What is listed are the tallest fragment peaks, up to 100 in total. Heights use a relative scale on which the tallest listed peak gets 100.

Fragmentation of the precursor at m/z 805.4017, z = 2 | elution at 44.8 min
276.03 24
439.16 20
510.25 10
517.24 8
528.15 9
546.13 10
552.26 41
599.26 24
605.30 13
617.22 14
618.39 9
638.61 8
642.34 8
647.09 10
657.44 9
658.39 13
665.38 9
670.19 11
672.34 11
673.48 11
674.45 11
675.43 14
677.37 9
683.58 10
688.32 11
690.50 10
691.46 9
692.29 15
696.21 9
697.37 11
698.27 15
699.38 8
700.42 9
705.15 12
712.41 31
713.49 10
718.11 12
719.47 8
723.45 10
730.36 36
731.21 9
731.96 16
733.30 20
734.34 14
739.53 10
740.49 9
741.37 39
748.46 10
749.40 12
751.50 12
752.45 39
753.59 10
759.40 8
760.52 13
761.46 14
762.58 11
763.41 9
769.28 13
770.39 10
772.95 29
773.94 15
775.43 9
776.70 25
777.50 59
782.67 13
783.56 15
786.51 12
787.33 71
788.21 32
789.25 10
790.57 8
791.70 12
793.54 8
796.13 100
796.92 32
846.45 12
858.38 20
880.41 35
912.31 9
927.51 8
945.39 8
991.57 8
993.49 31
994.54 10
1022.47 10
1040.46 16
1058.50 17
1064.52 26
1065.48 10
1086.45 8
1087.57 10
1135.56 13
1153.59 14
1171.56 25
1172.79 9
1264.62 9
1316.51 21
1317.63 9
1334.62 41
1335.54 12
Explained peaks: 796.13 is p-H2O++, 1334.62 is b12, 552.26 is y4, 741.37 is y13++, 752.45 is y6, 730.36 is b7, 880.41 is y7, 993.49 is y8, 1064.52 is y9, 1171.56 is b11, 276.03 is y2, 599.26 is b6-H2O, 439.16 is y3, 858.38 is b8, 1058.50 is b10, 1040.46 is b10-H2O, 617.22 is b6, 1135.56 is y10, 1335.54 is b12 M+1, 1065.48 is y9 M+1, 683.58 is y12++, 994.54 is y8 M+1, 753.59 is y6 M+1, 546.13 is b5, 731.21 is b7 M+1, 665.38 is y5, 528.15 is b5-H2O, 1264.62 is y11, 945.39 is b9, 927.51 is b9-H2O
Top candidate: EDTEAAIQSILYKE - 0.99
Formula: C70H112N16O27 | Mass error: +0.4 ppm | Matched intensity: 41% | Termini: one end was not made by the enzyme

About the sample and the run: Peptides were fragmented with CID and the spectra were recorded on Orbitrap Fusion ETD. Fragment m/z values are accurate only to about 0.5. No biological sample was used; the peptides were synthesised.